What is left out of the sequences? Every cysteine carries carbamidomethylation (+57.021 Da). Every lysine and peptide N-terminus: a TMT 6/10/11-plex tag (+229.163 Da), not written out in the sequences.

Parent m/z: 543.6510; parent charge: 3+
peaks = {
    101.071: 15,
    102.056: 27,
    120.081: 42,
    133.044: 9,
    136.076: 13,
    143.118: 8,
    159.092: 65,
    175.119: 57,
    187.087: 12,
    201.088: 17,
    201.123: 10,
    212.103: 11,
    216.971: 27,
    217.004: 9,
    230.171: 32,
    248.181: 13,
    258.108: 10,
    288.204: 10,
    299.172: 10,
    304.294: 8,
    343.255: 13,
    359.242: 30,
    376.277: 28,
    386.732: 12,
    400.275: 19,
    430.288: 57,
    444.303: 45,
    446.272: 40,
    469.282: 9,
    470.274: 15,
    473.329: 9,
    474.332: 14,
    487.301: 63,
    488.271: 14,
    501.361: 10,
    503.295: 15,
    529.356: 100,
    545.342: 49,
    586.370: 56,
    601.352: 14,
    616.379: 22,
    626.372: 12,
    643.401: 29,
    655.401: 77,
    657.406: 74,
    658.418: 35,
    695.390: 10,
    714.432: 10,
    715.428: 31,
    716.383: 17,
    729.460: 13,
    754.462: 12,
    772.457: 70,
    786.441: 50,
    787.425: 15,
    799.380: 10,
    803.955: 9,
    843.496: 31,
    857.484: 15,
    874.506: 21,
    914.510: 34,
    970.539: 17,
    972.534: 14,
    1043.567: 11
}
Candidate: SLVWGAEAVQALR (confident)
Modifications: only the fixed ones | Backbone bonds with an ion: 11 of 12 | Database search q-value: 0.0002 | Species: Rattus norvegicus | Precursor neutral mass: 1627.931 Da | Stretches of unproven order: S1-L2
Ion assignments:
- 101.07: Imm-Q
- 102.06: Imm-E
- 159.09: Imm-W
- 175.12: y1
- 201.09: int. AE
- 230.17: tag ion
- 258.11: int. GAE
- 288.20: y2
- 299.17: int. AVQ
- 359.24: y3
- 430.29: b2
- 470.27: y4-17
- 487.30: y4
- 501.36: a3
- 529.36: b3
- 586.37: y5
- 657.41: y6
- 715.43: b4
- 772.46: b5
- 786.44: y7
- 843.50: b6
- 857.48: y8
- 914.51: y9
- 972.53: b7
- 1043.57: b8

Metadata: The sample derives from Rattus norvegicus. The sample: material: adenohypophysis; multiplexed conditions: negative control and GnRH (gonadorelin) treated. The enzyme used for digestion was trypsin. The instrument was Q Exactive HF, and the fragmentation method was HCD.